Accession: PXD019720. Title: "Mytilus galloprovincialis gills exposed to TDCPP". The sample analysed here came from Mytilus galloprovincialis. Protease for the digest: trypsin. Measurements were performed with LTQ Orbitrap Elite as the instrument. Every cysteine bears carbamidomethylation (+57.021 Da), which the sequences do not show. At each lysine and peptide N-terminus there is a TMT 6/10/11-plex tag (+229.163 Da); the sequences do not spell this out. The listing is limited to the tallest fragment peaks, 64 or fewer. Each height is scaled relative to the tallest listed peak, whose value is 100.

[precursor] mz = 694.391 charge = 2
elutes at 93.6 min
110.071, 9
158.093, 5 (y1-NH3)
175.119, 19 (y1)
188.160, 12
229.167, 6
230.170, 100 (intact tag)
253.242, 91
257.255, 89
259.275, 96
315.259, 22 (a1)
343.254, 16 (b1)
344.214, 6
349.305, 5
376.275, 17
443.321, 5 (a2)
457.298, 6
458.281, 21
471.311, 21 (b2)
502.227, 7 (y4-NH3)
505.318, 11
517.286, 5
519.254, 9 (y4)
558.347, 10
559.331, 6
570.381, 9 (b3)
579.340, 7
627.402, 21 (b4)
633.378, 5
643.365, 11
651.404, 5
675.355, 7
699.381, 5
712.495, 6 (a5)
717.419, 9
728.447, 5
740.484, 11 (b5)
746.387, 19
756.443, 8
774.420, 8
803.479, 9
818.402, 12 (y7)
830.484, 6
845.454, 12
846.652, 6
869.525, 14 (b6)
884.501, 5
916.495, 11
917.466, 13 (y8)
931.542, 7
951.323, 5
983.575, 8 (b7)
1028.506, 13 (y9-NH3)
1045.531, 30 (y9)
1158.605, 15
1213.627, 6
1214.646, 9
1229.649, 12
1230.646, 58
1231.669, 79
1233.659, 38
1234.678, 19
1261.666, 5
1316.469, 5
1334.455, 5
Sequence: IQVGIENTER 0.99
Bonds covered: 8 of 9 | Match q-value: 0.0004 | Stretches of unproven order: T8-E9